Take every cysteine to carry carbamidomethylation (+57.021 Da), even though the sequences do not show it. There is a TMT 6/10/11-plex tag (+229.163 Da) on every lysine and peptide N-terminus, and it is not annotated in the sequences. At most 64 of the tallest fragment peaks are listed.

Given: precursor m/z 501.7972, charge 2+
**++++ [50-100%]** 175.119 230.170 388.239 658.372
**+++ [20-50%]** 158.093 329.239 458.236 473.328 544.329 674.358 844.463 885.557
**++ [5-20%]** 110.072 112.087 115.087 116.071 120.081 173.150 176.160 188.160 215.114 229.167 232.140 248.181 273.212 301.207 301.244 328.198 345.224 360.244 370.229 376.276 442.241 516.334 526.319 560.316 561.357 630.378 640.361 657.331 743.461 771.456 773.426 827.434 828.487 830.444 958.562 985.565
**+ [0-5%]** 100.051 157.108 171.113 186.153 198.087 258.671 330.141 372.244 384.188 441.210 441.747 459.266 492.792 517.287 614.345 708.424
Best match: VNTNLGR
Match probability: 99%
Modifications: only the fixed ones | Elemental formula: C39[13C]4H76N13[15N]O13 | Theoretical neutral mass: 1001.5821 Da | Explained intensity: 53% | Backbone bonds with an ion: 6 of 6 | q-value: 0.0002 | Precursor neutral mass: 1001.580 Da | Residues the ladder does not order: none
Interpreted peaks: 112.087 = immonium R-NH3 | 157.108 = y1-H2O | 158.093 = y1-NH3 | 175.119 = y1 | 215.114 = y2-NH3 | 230.170 = intact tag | 232.140 = y2 | 301.244 = a1 | 328.198 = y3-NH3 | 329.239 = b1 | 330.141 = int. NTN | 345.224 = y3 | 442.241 = y4-NH3 | 459.266 = y4 | 492.792 = parent-H2O++ | 516.334 = a3 | 526.319 = b3-H2O | 544.329 = b3 | 560.316 = y5 | 630.378 = a4 | 640.361 = b4-H2O | 657.331 = y6-NH3 | 658.372 = b4 | 674.358 = y6 | 743.461 = a5 | 771.456 = b5

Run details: organism=Staphylococcus aureus. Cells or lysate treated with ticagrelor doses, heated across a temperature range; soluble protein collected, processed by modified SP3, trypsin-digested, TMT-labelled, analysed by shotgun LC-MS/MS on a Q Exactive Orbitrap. Conditions of this sample: tmt mix: ticagrelor doses and temperatures (2D thermal proteome profiling). The peptides come from proteins digested with trypsin. MS instrument: Q Exactive.